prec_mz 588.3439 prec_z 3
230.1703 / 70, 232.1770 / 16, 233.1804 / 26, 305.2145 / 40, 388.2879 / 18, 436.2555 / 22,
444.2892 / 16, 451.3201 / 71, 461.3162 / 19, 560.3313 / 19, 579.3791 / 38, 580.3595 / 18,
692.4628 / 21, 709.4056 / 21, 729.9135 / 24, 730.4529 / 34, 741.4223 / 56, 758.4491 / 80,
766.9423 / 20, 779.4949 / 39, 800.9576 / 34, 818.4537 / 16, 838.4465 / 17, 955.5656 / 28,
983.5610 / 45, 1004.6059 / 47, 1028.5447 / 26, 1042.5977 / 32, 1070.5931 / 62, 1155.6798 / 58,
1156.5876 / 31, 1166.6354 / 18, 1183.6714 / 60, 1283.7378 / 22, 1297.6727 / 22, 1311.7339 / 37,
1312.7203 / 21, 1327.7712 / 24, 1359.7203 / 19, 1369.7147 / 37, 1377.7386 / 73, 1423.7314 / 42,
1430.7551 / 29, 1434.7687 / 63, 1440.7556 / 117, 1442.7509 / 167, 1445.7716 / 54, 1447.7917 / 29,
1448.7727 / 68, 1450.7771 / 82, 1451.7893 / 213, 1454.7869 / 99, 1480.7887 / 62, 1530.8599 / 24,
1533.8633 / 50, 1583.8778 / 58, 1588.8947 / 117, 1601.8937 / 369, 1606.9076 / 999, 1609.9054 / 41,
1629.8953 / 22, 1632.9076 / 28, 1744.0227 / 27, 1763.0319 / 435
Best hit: (+304.21)-MGK(+304.21)EEEK(+304.21) (90%)
Modifications: a TMTpro tag on the N-terminus, a TMTpro tag on K3 and a TMTpro tag on K7
Chemical formula: C58[13C]21H134N12[15N]6O23S
Matched intensity: 6%
Cleavages seen: 5 of 6
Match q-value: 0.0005
Protein: Ryanodine receptor 2 (Ryr2, B0LPN4)
Position in protein: 2126-2132
Precursor neutral mass: 1762.010 Da
What each peak is: 451.3201 is y1 | 1183.6714 is b5 | 305.2145 is tag ion | 1327.7712 is y6 | 436.2555 is b1 | 709.4056 is y3 | 580.3595 is y2 | 1166.6354 is b5-NH3 | 838.4465 is y4
Further peaks fit a co-eluting peptide: (+304.21)-RPAEPQSLQK(+304.21) (3+, m/z 588.02): 579.3791 is y2 | 692.4628 is y3 | 758.4491 is b4 | 779.4949 is y4 | 983.5610 is b6 | 1004.6059 is y6 | 1070.5931 is b7 | 1311.7339 is b9

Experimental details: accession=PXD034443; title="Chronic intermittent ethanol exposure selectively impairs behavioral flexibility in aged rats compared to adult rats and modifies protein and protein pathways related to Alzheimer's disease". Sample origin: Rattus norvegicus. The sample: material: hippocampus; time: young adult (8 weeks old at start); tmt mix: ethanol gavage and water gavage rats; fraction: 4. Cleavage enzyme: trypsin. These spectra were measured on Q Exactive HF.